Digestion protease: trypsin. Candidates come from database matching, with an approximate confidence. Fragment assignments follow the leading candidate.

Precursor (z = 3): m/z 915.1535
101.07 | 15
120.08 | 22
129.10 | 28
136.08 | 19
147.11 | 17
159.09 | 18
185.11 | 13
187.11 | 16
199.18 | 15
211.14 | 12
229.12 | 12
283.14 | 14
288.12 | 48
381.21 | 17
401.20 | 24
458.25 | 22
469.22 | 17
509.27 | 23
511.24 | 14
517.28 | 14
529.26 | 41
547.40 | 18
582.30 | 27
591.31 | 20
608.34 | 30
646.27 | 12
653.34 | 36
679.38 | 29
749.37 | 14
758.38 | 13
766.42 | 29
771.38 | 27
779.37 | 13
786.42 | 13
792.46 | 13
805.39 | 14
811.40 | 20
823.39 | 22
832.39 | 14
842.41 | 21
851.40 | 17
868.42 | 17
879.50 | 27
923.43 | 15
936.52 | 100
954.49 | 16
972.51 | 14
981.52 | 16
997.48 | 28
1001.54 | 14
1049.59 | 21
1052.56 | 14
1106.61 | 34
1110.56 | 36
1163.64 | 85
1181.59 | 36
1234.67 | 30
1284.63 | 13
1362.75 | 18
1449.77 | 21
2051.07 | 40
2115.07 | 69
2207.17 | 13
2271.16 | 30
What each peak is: [(147.11, "y1"), (381.21, "y3"), (509.27, "y4"), (608.34, "y5"), (679.38, "y6"), (792.46, "y7"), (879.50, "y8"), (936.52, "y9"), (1049.59, "y10"), (1106.61, "y11"), (1163.64, "y12"), (1234.67, "y13"), (1362.75, "y15"), (1449.77, "y16"), (288.12, "b3"), (401.20, "b4"), (529.26, "b5"), (811.40, "b8"), (997.48, "b9"), (1110.56, "b10"), (1181.59, "b11"), (591.31, "y5-17"), (511.24, "b5-18"), (229.12, "int(DL)"), (283.14, "int(QPG)"), (469.22, "int(PGQW)"), (582.30, "int(PGQWI)"), (653.34, "int(PGQWIA)"), (101.07, "imm Q"), (136.08, "imm Y")]
Assignment: TADLQPGQWIAISGAAGGLGSLAVQYAK
ID confidence: 99%
Next best: none in contention
Modifications: none | Elemental formula: C123H195N33O38 | Theoretical neutral mass: 2742.4341 Da | Mass error: +1.7 ppm | Explained intensity: 57% | Cleavages seen: 21 of 27 | Residues the ladder does not order: T1-D3, P6-Q8, G14-A15, Y26-A27